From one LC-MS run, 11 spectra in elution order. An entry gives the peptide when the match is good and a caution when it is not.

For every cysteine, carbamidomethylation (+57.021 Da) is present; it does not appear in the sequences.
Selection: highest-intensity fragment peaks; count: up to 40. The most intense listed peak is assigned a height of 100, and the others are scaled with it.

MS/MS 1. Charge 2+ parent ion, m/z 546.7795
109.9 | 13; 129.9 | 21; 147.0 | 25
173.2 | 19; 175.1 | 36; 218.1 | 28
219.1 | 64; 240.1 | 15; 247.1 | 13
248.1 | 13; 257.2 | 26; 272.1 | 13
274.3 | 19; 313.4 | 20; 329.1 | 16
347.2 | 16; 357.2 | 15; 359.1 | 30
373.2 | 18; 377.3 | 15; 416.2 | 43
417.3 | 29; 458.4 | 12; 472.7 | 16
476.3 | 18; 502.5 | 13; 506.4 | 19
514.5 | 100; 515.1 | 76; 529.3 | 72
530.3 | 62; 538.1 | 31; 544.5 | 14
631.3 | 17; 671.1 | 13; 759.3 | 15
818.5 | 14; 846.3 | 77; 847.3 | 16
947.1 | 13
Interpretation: unassigned
Measured neutral mass: 1091.544 Da

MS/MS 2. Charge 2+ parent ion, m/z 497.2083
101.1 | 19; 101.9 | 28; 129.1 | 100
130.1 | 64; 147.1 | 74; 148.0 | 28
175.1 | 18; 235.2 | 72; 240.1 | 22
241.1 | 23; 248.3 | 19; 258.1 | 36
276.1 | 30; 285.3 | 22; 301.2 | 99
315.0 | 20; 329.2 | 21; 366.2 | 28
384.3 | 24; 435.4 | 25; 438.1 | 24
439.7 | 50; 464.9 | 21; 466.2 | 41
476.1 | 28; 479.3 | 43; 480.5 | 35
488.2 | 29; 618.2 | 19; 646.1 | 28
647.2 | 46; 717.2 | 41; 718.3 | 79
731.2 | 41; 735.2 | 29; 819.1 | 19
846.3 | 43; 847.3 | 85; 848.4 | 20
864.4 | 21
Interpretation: no confident match
Measured neutral mass: 992.402 Da

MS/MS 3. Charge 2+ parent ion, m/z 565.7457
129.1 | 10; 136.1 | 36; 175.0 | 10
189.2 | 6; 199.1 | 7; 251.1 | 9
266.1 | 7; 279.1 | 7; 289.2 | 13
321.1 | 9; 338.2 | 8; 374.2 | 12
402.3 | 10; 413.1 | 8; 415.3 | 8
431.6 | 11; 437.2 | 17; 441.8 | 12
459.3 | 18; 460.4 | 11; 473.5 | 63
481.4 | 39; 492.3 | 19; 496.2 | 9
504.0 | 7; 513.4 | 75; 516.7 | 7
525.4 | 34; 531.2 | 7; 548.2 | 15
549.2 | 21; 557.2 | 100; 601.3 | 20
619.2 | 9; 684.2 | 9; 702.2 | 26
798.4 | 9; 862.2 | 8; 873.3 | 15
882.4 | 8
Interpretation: unknown
Measured neutral mass: 1129.477 Da

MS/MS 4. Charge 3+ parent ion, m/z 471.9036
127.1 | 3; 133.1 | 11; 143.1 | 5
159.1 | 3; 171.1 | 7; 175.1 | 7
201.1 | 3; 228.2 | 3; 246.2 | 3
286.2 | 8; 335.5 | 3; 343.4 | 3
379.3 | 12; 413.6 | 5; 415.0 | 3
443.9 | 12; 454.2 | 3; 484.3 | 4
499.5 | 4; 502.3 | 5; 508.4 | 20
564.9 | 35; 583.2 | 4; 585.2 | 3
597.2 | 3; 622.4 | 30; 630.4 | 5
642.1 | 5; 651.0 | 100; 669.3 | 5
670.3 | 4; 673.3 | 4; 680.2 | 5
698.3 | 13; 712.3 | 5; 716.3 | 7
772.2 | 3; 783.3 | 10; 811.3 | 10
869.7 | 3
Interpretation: LGDLEEAPERER
Reliability: very strong, 98%
Calculated monoisotopic mass: 1412.6896 Da | Precursor mass error: -0.4 ppm | Bond coverage: 7 of 11 | Protein match: Sodium-dependent phosphate transporter 1 (SLC20A1, Q8WUM9) | Measured neutral mass: 1412.689 Da | Residues the ladder does not order: A7-E11
Labelled peaks: 175.1 = y1, 379.3 = y6(2+), 443.9 = y7(2+), 508.4 = y8(2+), 564.9 = y9(2+), 622.4 = y10(2+), 651.0 = y11(2+), 171.1 = b2, 286.2 = b3, 669.3 = y5-NH3, 143.1 = a2

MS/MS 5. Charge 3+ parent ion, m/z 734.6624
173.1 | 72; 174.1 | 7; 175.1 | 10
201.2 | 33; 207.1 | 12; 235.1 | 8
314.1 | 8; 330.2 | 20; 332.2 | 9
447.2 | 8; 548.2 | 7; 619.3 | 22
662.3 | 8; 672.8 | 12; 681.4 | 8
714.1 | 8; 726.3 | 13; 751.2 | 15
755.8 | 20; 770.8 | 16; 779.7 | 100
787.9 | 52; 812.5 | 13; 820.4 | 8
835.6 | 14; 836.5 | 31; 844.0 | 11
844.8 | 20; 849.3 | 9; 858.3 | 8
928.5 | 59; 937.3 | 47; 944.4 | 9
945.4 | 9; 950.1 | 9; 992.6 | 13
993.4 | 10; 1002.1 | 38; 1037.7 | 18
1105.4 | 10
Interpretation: unidentified
Measured neutral mass: 2200.965 Da

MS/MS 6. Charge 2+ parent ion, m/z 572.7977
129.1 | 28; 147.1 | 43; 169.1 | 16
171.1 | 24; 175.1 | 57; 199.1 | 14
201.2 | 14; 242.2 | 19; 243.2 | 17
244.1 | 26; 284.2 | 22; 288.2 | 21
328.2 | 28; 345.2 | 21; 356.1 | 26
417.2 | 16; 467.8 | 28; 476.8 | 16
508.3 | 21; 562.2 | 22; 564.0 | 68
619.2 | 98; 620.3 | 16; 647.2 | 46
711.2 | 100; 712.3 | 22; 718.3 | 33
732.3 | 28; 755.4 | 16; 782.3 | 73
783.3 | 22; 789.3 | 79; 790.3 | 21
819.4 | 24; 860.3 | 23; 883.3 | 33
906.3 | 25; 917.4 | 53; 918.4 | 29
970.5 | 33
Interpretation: GGIGAGLGGGLCR
Reliability: very strong, 98%
Calculated monoisotopic mass: 1143.5819 Da | Precursor mass error: -0.9 ppm | Bond coverage: 7 of 12 | Protein match: BTB/POZ domain-containing protein KCTD5 (KCTD5, Q9NXV2) | Measured neutral mass: 1143.581 Da | Residues the ladder does not order: G1-I3, G9-C12
Labelled peaks: 175.1 = y1, 562.2 = y5, 619.2 = y6, 732.3 = y7, 789.3 = y8, 860.3 = y9, 917.4 = y10, 356.1 = b5, 970.5 = b12, 328.2 = a5, 564.0 = prec-H2O(2+), 620.3 = y6+i, 790.3 = y8+i, 918.4 = y10+i

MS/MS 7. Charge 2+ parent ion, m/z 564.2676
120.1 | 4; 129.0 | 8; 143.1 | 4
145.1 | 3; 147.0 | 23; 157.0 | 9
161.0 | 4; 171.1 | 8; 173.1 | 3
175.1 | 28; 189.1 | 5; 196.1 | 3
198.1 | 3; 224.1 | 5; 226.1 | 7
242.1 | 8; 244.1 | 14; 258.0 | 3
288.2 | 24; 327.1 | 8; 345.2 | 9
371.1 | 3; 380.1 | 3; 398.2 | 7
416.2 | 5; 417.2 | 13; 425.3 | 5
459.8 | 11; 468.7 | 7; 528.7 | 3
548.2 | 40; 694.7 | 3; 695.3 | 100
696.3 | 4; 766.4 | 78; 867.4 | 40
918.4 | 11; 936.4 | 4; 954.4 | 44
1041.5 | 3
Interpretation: no reliable match
Measured neutral mass: 1126.521 Da

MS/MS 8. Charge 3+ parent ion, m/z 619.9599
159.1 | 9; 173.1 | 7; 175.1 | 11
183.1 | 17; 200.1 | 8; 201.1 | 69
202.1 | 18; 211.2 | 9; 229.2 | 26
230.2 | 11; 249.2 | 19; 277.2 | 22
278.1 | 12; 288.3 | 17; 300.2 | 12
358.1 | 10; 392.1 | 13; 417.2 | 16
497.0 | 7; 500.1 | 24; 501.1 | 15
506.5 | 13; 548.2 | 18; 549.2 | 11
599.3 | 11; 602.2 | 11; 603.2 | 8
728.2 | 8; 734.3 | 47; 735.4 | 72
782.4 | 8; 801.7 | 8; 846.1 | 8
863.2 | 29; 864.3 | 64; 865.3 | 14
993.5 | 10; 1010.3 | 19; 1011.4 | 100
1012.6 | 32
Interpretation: none found
Measured neutral mass: 1856.858 Da

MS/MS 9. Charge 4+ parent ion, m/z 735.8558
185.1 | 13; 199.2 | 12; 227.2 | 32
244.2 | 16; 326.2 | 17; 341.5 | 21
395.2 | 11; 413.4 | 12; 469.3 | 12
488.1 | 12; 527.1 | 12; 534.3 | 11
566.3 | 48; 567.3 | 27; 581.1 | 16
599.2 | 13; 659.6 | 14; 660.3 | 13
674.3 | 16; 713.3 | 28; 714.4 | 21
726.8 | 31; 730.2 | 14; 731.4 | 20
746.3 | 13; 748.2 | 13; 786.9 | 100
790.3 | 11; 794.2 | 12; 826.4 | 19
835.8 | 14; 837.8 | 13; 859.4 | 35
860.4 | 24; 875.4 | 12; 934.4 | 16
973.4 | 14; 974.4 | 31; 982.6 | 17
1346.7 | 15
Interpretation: no peptide assigned
Measured neutral mass: 2939.394 Da

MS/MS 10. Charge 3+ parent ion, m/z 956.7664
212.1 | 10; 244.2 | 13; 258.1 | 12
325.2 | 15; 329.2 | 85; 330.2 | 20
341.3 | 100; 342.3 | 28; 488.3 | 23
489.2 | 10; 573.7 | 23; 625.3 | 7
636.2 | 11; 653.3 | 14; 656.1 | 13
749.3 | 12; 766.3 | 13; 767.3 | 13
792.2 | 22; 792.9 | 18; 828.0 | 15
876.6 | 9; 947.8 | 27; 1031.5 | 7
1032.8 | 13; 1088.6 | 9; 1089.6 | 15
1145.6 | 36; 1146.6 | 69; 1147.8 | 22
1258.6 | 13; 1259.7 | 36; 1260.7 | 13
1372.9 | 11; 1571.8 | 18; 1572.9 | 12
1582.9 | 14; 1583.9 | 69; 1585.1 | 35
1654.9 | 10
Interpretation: no reliable match
Measured neutral mass: 2867.277 Da

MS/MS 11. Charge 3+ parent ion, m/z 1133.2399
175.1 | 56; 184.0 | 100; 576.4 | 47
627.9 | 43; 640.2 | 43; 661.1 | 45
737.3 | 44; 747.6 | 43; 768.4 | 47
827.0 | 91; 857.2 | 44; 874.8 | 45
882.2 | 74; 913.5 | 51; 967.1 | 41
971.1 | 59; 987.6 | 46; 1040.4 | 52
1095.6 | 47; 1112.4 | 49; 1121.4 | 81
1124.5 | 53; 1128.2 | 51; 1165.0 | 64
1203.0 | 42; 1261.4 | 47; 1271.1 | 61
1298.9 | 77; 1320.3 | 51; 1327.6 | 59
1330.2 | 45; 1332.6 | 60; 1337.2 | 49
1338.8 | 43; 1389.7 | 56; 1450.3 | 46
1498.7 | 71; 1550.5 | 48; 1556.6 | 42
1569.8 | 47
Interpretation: none found
Measured neutral mass: 3396.698 Da

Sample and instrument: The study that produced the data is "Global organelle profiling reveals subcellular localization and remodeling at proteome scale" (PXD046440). Species in the dataset: Homo sapiens and Human coronavirus OC43. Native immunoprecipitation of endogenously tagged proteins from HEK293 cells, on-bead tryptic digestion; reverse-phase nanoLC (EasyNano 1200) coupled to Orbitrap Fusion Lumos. Sample conditions: strain: HEK293; material: cells. Digested with trypsin. Run on Orbitrap Fusion Lumos, fragmented with HCD. MS2 resolution: low (0.5 m/z tolerance).